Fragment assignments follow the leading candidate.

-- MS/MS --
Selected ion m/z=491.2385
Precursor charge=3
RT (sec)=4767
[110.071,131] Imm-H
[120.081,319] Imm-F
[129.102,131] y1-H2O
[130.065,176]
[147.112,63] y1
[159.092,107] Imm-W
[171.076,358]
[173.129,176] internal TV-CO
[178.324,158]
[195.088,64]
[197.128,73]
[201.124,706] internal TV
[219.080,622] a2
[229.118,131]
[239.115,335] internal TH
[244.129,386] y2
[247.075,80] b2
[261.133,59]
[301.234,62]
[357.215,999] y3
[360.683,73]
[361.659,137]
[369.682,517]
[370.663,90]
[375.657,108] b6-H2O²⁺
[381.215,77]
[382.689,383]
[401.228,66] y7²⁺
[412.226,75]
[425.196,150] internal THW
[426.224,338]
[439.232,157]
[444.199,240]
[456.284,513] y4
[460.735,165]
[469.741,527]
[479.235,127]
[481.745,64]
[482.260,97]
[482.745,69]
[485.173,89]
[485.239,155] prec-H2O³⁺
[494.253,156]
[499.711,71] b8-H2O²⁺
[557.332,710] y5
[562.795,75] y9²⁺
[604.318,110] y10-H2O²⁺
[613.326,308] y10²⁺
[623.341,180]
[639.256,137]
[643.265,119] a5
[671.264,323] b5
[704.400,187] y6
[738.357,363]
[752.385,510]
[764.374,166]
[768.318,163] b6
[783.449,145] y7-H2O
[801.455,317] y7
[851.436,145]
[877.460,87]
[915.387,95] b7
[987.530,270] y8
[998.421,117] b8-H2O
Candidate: DMTHWPFTVID[-18.0106]K (prob. 90%)
Mods: dehydration on D11
Chemical formula: C69H98N16O18S
Matched intensity: 57%
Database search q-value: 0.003
Residues the ladder does not order: D1-M2

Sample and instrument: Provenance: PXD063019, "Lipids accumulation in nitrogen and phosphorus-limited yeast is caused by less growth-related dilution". Organisms in this study: Yarrowia lipolytica and Rhodotorula toruloides. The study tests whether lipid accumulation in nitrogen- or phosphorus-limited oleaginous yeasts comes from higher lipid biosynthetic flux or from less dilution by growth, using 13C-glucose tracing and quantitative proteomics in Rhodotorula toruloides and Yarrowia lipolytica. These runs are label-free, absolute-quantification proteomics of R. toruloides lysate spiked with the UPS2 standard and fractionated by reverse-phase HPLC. The sample: strain: IFO0880; material: cells; method: label-free data-dependent acquisition, Orbitrap Fusion Lumos. Cleaved with trypsin. How were the ions fragmented? By HCD.